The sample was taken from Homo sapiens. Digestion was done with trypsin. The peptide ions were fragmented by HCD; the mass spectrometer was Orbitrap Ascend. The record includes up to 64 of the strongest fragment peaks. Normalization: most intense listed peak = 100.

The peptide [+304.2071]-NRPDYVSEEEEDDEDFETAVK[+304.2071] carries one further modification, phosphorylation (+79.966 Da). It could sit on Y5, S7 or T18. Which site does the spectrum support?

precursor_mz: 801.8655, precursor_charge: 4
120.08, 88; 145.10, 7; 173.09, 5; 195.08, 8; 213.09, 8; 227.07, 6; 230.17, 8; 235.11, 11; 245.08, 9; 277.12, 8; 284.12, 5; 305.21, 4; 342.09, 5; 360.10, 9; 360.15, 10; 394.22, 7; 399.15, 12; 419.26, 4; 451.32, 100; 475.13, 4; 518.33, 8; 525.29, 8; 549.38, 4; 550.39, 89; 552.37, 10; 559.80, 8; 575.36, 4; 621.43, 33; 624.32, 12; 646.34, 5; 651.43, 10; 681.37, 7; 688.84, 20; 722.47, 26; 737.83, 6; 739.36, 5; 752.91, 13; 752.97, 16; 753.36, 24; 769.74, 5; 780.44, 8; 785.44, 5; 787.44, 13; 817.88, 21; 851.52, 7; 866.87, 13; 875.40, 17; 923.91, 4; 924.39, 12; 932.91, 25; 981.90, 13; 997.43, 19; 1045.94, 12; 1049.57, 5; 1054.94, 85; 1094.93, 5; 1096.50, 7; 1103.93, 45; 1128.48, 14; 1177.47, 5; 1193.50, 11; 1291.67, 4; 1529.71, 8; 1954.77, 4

S7, not Y5, is consistent with b(6)(2+) at 525.29 and b(6) at 1049.57. It is S7, and not T18, that fits y(4) at 722.47, b(11)(2+) at 866.87 and b(15)(2+) at 1103.93. Modified at S7: [+304.2071]-NRPDYVS[+79.9663]EEEEDDEDFETAVK[+304.2071].

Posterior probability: 99%
Ion assignments:
mz,ion
120.08,F immonium
145.10,TA-CO internal
173.09,TA internal
213.09,PD internal
227.07,ED-H2O internal
245.08,ED internal
277.12,FE internal
305.21,intact tag
342.09,EDD-H2O internal
360.10,EDD internal
394.22,b(4)(2+)
419.26,b(1)
451.32,y(1)
475.13,DDED internal
525.29,b(6)(2+)
550.39,y(2)
559.80,b(7)-H3PO4(2+)
575.36,b(2)
621.43,y(3)
624.32,b(8)-H3PO4(2+)
688.84,b(9)-H3PO4(2+)
722.47,y(4)
737.83,b(9)(2+)
753.36,b(10)-H3PO4(2+)
787.44,b(4)
817.88,b(11)-H3PO4(2+)
851.52,y(5)
866.87,b(11)(2+)
875.40,b(12)-H3PO4(2+)
924.39,b(12)(2+)
932.91,b(13)-H3PO4(2+)
981.90,b(13)(2+)
997.43,b(14)-H3PO4(2+)
1049.57,b(6)
1054.94,b(15)-H3PO4(2+)
1094.93,b(15)-H2O(2+)
1103.93,b(15)(2+)
1128.48,b(16)-H3PO4(2+)
1177.47,b(16)(2+)